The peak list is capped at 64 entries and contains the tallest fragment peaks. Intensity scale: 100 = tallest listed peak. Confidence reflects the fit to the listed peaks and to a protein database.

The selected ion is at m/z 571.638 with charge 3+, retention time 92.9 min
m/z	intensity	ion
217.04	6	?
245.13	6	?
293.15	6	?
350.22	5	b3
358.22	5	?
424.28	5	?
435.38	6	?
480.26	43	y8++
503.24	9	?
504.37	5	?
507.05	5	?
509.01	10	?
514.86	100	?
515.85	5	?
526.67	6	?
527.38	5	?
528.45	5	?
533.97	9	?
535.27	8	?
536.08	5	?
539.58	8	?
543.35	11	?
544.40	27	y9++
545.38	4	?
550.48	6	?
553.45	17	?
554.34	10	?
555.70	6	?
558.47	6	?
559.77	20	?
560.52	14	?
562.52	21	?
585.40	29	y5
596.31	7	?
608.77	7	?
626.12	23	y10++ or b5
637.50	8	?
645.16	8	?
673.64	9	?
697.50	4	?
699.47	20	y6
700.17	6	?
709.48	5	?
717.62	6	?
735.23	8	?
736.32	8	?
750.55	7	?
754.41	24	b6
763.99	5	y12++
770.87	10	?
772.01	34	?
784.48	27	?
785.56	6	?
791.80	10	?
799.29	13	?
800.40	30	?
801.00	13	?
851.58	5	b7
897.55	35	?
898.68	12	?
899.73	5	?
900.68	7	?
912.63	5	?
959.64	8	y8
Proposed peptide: VSYLYQPYNPSILR (prob. 99%)
Monoisotopic mass: 1711.8934 Da
Share of listed intensity explained: 23%
Cleavages seen: 7 of 13
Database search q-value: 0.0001
Observed mass: 1711.892 Da

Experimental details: Sample from Staphylococcus aureus subsp. aureus str. Newman. Enzyme: trypsin. The technique used to fragment the peptides was CID. Fragment masses are of low resolution, good to about 0.5 m/z.